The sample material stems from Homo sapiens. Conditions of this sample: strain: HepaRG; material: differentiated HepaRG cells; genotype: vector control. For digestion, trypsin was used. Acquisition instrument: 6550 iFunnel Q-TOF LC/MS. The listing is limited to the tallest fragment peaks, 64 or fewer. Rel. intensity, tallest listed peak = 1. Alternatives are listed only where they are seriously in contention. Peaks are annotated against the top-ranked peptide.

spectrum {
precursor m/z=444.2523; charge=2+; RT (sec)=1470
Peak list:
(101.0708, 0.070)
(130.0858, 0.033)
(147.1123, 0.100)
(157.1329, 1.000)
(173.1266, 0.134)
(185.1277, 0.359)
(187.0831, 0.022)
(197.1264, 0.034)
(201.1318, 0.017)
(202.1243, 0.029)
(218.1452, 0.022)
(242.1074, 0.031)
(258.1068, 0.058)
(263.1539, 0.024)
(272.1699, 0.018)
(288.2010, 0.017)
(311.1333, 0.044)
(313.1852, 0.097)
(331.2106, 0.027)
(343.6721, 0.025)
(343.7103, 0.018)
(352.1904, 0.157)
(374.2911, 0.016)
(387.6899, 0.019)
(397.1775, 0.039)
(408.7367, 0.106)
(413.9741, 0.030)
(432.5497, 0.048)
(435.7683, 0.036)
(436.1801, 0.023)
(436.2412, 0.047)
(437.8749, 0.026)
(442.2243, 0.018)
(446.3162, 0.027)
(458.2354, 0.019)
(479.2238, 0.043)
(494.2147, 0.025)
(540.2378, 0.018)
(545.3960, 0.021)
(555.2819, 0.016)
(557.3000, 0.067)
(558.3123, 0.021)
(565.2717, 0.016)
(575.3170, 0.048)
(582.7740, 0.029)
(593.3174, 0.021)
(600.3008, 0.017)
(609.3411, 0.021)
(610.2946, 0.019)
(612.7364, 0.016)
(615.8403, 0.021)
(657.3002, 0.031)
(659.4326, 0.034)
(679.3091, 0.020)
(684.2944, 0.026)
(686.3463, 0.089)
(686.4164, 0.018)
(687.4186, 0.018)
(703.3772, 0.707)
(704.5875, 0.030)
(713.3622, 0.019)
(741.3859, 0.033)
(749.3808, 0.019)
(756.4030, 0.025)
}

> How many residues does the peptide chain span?
7 residues long.

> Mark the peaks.
147.1123 y1
575.3170 y4
703.3772 y5
352.1904 y5^2
408.7367 y6^2
185.1277 b2
313.1852 b3
442.2243 b4
741.3859 b6
130.0858 y1-NH3
557.3000 y4-H2O
686.3463 y5-NH3
610.2946 b5-H2O
157.1329 a2
258.1068 int QE
101.0708 imm Q

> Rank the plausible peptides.
1. AIQEWLK (confidence 95%)

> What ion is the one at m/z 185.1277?
At m/z 185.1277: b2, corresponding to the first 2 residues (AI), charge 1+.

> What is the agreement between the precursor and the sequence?
The calculated m/z is 444.2529, so the error is -1.4 ppm.